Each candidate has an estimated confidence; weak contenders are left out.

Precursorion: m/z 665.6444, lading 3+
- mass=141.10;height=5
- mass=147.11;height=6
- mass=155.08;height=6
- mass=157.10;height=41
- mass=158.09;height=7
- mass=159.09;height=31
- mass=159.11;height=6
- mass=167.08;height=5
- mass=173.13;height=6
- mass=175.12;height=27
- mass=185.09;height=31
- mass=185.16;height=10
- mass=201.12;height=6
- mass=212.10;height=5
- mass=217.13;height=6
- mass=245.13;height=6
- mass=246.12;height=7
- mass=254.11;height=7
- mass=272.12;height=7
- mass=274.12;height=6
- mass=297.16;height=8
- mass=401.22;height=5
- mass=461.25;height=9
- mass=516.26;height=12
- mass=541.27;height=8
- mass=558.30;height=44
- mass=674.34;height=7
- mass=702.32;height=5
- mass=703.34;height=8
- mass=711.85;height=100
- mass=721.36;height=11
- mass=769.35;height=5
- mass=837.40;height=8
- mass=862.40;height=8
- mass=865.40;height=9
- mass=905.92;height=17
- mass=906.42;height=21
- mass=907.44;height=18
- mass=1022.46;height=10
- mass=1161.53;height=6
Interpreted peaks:
175.12,y1 +R
461.25,y4 +AQS
558.30,y5 +P
721.36,y6 +Y
907.44,y7 +W
1022.46,y8 +D
711.85,y11^2 +PFR
862.40,y13^2 +WD
905.92,y14^2 +S
185.09,b2 +SP
272.12,b3 +S
158.09,y1-17
245.13,y2-17
541.27,y5-17
1161.53,y9-17
703.34,y11-17^2
167.08,b2-18
254.11,b3-18
157.10,a2
246.12,internal-SW-28
274.12,internal-SW
297.16,internal-PAQ
516.26,internal-DPFR
865.40,internal-PFRDWY
159.09,immonium W
906.42,y14^2 isotope
Candidates, best first: {"SPSWDPFRDWYPAQSR": "very high"}
Mods: none | Formula: C92H123N25O26 | Calculated mass: 1993.9071 Da | Intensity explained: 84% | Bonds covered: 9 of 15 | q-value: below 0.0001 | Taxon: Equus caballus | Measured neutral mass: 1993.911 Da

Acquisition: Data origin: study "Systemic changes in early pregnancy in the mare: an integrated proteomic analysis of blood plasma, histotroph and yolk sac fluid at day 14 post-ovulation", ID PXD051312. Source organism: Equus caballus. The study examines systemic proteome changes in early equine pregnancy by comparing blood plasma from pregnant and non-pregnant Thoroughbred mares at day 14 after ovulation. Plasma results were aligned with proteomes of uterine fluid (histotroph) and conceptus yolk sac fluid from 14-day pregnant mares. Cleaved with trypsin. Fragmentation was carried out by HCD.